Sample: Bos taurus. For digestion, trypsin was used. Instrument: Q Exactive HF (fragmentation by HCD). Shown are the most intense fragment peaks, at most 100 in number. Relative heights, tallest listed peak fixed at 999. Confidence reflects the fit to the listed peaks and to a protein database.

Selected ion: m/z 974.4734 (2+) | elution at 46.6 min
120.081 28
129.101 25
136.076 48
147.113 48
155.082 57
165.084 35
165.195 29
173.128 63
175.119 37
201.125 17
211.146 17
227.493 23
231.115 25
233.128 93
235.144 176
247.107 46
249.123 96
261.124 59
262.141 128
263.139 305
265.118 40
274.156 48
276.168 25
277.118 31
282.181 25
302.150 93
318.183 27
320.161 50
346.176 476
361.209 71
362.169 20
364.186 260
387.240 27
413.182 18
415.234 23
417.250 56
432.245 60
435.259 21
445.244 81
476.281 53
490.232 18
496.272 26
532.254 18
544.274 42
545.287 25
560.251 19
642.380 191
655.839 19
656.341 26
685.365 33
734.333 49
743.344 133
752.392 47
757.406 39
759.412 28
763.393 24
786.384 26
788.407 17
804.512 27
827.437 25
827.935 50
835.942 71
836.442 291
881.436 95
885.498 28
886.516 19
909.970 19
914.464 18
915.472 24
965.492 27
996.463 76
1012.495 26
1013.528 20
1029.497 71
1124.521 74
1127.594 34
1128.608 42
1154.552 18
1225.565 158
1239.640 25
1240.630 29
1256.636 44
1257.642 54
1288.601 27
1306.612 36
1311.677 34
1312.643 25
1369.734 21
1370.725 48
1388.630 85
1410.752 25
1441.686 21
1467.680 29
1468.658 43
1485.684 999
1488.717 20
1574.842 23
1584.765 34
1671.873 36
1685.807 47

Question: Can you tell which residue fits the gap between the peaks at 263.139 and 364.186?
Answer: The gap equals 101.047 and corresponds to threonine (T), which has a residue mass of 101.048.

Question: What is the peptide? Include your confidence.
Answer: VYTVPYTQDEFESITR (near certain)

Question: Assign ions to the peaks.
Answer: immonium F at 120.081 | immonium Y at 136.076 | internal TV-CO at 173.128 | y1 at 175.119 | internal TV at 201.125 | internal PY-CO at 233.128 | a2 at 235.144 | internal YT-H2O at 247.107 | internal PY at 261.124 | b2 at 263.139 | internal YT at 265.118 | y2 at 276.168 | b3-H2O at 346.176 | internal PYT at 362.169 | b3 at 364.186 | b4-H2O at 445.244 | y4 at 476.281 | internal PYTQ at 490.232 | y12++ at 743.344 | y6 at 752.392 | y7 at 881.436 | y8 at 996.463 | y9 at 1124.521 | y10 at 1225.565 | y11 at 1388.630 | y12-H2O at 1467.680 | y12-NH3 at 1468.658 | y12 at 1485.684 | y13 at 1584.765 | y14 at 1685.807
Likely interfering peptide: EFPGFLENQKDPLAVDK (2+, m/z 974.00): y1 at 147.113 | y2 at 262.141 | b2 at 277.118 | y3 at 361.209 | y4 at 432.245 | y6 at 642.380 | y7 at 757.406 | y8 at 885.498 | y12 at 1369.734